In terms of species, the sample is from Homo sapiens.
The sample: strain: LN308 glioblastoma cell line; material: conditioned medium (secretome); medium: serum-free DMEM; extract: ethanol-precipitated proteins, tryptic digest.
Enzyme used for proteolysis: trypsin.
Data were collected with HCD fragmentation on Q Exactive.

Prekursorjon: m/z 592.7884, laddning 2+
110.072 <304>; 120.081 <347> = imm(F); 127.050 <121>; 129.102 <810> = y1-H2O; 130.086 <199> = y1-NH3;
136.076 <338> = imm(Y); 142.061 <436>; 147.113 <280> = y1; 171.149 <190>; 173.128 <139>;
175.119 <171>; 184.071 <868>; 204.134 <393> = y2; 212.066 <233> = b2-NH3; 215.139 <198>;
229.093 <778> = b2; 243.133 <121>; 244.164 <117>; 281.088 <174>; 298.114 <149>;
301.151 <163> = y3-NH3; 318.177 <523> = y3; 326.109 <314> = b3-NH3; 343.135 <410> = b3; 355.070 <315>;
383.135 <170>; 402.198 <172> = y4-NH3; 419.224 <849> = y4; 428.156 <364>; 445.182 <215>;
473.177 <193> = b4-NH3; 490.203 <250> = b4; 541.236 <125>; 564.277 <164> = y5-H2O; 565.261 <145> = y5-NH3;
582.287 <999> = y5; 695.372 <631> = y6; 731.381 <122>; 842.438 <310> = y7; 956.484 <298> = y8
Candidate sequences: {"[Carbamidomethyl]-GNNFLYTNGK": "65%", "something unlisted": "35%"}